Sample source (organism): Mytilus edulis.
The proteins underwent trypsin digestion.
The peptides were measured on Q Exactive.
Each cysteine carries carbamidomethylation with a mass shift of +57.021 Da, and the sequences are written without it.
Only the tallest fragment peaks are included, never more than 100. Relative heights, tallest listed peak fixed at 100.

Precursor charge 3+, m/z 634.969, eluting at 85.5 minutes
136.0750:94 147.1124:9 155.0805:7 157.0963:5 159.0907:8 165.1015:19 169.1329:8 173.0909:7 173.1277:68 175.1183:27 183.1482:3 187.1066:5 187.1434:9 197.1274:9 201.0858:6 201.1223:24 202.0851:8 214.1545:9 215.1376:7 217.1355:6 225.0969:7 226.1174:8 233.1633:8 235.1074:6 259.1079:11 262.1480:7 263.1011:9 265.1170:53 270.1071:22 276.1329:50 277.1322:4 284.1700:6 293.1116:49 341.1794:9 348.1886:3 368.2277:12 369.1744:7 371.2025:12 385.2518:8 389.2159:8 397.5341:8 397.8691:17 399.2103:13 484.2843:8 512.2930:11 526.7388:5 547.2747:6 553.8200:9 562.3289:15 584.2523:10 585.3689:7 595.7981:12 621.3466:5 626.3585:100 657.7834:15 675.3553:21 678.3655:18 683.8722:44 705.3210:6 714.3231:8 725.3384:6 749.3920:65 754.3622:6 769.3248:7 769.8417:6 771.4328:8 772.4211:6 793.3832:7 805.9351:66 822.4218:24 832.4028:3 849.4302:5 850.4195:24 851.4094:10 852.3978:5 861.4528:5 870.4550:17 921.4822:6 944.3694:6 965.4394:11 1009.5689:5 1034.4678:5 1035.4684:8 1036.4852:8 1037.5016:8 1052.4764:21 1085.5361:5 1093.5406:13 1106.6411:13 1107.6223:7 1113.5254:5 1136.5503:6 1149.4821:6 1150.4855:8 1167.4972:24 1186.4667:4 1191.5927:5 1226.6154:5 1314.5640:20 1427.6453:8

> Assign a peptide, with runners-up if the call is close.
TVFQIFDSDGDGHLSHK 99%

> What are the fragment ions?
y1 (147.1124), a2 (173.1277), b2 (201.1223), y2 (284.1700), b3 (348.1886), y3 (371.2025), int(FQI) (389.2159), y4 (484.2843), y10++ (526.7388), y11++ (584.2523), y5 (621.3466), y12++ (657.7834), y6 (678.3655), y13-H2O++ (705.3210), y13++ (714.3231), y14-NH3++ (769.8417), y7 (793.3832), y8-H2O (832.4028), y8 (850.4195), y9 (965.4394), y10-H2O (1034.4678), b9-H2O (1035.4684), y10 (1052.4764), y11-H2O (1149.4821), y11-H2O iso1 (1150.4855), y11 (1167.4972), y12 (1314.5640), y13 (1427.6453)